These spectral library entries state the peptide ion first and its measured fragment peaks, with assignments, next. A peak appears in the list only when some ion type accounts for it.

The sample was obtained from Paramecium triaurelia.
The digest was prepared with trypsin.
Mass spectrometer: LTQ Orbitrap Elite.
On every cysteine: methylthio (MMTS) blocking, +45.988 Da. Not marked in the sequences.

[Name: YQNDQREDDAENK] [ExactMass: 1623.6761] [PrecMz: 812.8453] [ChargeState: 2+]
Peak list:
129.102 <51%> "y1-H2O"
136.076 <50%> "imm Y"
147.113 <27%> "y1"
244.130 <25%> "y2-NH3"
261.156 <100%> "y2"
292.130 <35%> "b2"
406.170 <7%> "b3"
461.237 <49%> "y4"
521.201 <21%> "b4"
576.259 <24%> "y5"
1164.449 <61%> "b9"
1333.562 <24%> "y11"
1364.534 <56%> "b11"
$$$$
ID confidence: 0.99

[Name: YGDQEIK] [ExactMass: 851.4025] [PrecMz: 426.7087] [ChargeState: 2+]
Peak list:
129.101 <12%> "y1-H2O"
136.076 <100%> "imm Y"
193.097 <5%> "a2"
221.092 <7%> "b2"
258.111 <3%> "QE internal"
260.197 <10%> "y2"
301.114 <3%> "GDQ internal"
336.119 <2%> "b3"
373.135 <4%> "DQE internal"
389.239 <3%> "y3"
430.156 <10%> "GDQE internal"
464.176 <1%> "b4"
500.272 <3%> "y4-NH3"
517.299 <6%> "y4"
576.196 <1%> "b5-NH3"
593.221 <2%> "b5"
632.325 <13%> "y5"
689.346 <64%> "y6"
$$$$
ID confidence: 0.99